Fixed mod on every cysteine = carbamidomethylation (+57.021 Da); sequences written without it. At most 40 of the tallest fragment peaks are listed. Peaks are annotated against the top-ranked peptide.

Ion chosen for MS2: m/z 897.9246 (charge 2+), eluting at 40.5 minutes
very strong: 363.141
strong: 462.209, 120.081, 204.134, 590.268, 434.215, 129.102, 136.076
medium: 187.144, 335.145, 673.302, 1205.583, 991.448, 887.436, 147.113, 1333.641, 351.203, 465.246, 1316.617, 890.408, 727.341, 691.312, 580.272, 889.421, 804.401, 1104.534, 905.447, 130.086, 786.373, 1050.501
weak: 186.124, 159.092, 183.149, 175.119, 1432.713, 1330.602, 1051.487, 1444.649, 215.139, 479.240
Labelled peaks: 147.113 (y1 +K), 204.134 (y2 +G), 351.203 (y3 +F), 465.246 (y4 +N), 580.272 (y5 +D), 727.341 (y6 +F), 890.408 (y7 +Y), 991.448 (y8 +T), 1104.534 (y9 +L), 1205.583 (y10 +T), 1333.641 (y11 +Q), 1432.713 (y12 +V), 363.141 (b3 +(-17.03)-QNH), 462.209 (b4 +V), 590.268 (b5 +Q), 691.312 (b6 +T), 804.401 (b7 +L), 905.447 (b8 +T), 1330.602 (b11 +YFD), 1444.649 (b12 +N), 129.102 (y1-H2O), 130.086 (y1-NH3), 186.124 (y2-H2O), 1316.617 (y11-NH3), 673.302 (b6-H2O), 887.436 (b8-H2O), 1050.501 (b9-H2O), 1051.487 (b9-NH3), 335.145 (a3), 434.215 (a4), 187.144 (int. TL-CO), 215.139 (int. TL), 120.081 (immonium F), 136.076 (immonium Y)
Possible peptides:
1) (-17.03)-QNHVQTLTYFDNFGK | 0.99
Monoisotopic mass: 1793.8373 Da; Mass error: -1.5 ppm; Bond coverage: 12 of 14; Measured neutral mass: 1793.835 Da; Order taken from the database: Q1-H3

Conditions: Protease: trypsin. How were the spectra acquired? On Q Exactive HF, using HCD.